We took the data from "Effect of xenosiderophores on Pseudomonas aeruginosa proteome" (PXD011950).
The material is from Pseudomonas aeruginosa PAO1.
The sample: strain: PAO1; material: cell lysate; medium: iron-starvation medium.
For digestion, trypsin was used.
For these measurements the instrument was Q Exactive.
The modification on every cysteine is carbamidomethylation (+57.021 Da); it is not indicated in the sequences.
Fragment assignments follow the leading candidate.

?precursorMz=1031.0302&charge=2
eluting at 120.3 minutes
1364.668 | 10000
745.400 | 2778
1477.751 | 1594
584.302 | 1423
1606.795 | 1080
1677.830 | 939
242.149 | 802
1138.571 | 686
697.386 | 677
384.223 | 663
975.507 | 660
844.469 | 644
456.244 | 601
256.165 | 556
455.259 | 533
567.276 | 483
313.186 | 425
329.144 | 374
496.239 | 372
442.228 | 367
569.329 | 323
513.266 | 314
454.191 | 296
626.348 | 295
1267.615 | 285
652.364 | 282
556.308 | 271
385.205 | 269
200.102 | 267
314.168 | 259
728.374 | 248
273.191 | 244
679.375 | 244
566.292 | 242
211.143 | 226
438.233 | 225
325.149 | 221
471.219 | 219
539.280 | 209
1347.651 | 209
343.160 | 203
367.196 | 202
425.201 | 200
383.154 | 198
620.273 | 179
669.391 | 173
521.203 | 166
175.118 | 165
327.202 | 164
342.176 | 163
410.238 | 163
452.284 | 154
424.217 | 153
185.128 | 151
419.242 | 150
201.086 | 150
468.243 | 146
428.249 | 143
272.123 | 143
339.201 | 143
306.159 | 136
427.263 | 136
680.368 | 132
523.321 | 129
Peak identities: 175.118 y1 | 185.128 int. AL | 200.102 int. QA | 201.086 int. AE | 211.143 int. LP | 242.149 int. LQ | 256.165 b3 | 306.159 y2 | 313.186 int. ALQ | 314.168 int. AEL | 329.144 int. QAE | 367.196 b4-NH3 | 384.223 b4 | 419.242 y3 | 427.263 a5 | 438.233 b5-NH3 | 442.228 int. LQAE | 455.259 b5 | 521.203 int. PEYM | 556.308 a6 | 566.292 b6-H2O | 567.276 b6-NH3 | 584.302 b6 | 620.273 int. PEYMV | 669.391 a7 | 679.375 b7-H2O | 697.386 b7 | 728.374 y6-NH3 | 745.400 y6 | 844.469 y7 | 975.507 y8 | 1138.571 y9 | 1267.615 y10 | 1347.651 y11-NH3 | 1364.668 y11 | 1477.751 y12 | 1606.795 y13 | 1677.830 y14
Best hit: AALQAELPEYMVPTQLMR [99%]
Modifications: none | Error: +1.2 ppm | Explained intensity: 83% | Bonds covered: 13 of 17 | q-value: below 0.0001 | Measured neutral mass: 2060.046 Da